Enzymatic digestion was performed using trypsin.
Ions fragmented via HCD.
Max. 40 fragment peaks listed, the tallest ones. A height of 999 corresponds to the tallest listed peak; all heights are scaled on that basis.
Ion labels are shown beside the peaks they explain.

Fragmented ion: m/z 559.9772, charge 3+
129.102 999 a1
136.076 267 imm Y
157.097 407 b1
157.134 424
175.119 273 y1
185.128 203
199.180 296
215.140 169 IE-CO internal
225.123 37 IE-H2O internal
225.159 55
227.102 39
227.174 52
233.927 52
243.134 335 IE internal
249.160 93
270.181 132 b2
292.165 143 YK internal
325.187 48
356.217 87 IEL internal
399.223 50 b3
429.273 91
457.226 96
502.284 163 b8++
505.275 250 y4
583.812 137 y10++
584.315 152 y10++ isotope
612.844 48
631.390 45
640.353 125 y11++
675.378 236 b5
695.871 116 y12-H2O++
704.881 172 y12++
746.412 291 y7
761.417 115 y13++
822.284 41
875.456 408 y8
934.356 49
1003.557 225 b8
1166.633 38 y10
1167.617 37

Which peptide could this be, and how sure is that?
[Carbamyl]-LIELYKEAGISKDR
Estimated probability: 0.99

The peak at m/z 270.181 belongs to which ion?
Peak m/z 270.181 -> b2: the first 2 residues (LI), charge 1+.

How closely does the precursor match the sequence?
Expected m/z 559.9772; deviation 0.0 ppm.